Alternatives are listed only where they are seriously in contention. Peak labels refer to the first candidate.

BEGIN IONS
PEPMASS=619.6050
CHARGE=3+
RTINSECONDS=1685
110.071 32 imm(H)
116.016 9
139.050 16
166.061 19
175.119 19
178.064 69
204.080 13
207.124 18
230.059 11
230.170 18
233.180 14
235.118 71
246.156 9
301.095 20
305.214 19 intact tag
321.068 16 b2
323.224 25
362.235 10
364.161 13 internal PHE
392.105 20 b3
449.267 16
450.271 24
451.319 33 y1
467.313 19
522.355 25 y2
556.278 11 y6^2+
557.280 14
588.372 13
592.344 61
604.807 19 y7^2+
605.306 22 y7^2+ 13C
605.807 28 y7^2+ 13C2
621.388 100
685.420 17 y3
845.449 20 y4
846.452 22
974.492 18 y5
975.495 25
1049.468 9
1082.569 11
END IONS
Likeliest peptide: C(cam)C(cam)AAADPHEC(cam)YAK(tmtpro)
Certainty: 99%
PTMs: carbamidomethylation on C1, carbamidomethylation on C2, carbamidomethylation on C10 and a TMTpro tag on K13
Theoretical neutral mass: 1855.7976 Da
Mass error: -2.4 ppm
Backbone bonds with an ion: 9 of 12
From protein: Albumin (ALB, P02768)
Location: 384-396
Taxon: Homo sapiens
Observed mass: 1855.793 Da
Residues whose order the peaks leave open: A4-D6

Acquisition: The sample material stems from Homo sapiens. The proteins were cleaved with trypsin. Instrument and fragmentation method: Orbitrap Exploris 480, HCD.